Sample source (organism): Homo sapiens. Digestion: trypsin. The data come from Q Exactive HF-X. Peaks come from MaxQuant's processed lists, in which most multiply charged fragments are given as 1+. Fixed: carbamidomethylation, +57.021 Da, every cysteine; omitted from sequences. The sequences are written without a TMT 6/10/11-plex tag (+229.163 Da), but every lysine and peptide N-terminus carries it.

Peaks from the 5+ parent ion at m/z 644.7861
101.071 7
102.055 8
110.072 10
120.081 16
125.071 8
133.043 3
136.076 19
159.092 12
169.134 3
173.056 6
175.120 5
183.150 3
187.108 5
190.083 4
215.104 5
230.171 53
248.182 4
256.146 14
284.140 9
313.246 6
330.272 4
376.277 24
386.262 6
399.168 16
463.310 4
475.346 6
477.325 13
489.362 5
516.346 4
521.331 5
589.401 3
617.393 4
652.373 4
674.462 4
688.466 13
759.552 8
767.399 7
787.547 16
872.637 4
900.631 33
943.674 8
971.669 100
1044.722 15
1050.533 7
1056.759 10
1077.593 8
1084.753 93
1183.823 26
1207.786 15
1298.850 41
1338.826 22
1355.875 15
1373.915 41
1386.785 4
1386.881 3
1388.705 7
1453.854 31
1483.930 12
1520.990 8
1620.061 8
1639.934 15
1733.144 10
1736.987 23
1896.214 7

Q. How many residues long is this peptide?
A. 20 residues.

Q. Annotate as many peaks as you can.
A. 376.277 = y_1 +K | 477.325 = y_2 +T | 1044.722 = y_5 +KPL | 1207.786 = y_6 +Y | 1338.826 = y_7 +M | 1453.854 = y_8 +D | 1639.934 = y_9 +W | 1736.987 = y_10 +P | 674.462 = b_2 +KS | 787.547 = b_3 +I | 900.631 = b_4 +L | 971.669 = b_5 +A | 1084.753 = b_6 +L | 1183.823 = b_7 +V | 1298.850 = b_8 +D | 1355.875 = b_9 +G | 1483.930 = b_10 +Q | 759.552 = a_3 | 872.637 = a_4 | 943.674 = a_5 | 1056.759 = a_6 | 173.056 = int. DG | 187.108 = int. VD-CO | 215.104 = int. VD | 256.146 = int. PW-CO | 284.140 = int. PW | 399.168 = int. PWD | 521.331 = int. YK | 652.373 = int. MYK | 767.399 = int. DMYK | 1050.533 = int. PWDMYK | 101.071 = immonium Q | 136.076 = immonium Y | 159.092 = immonium W | 230.171 = tag ion

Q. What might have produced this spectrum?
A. KSILALVDGQPWDMYKPLTK
P(correct): 99%

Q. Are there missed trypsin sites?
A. Missed cleavage count: 1; located after K1.

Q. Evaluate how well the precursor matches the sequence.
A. Computed m/z 644.7855, giving +0.9 ppm error.

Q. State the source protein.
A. Large ribosomal subunit protein mL39 (MRPL39, Q9NYK5), residues 102 to 121.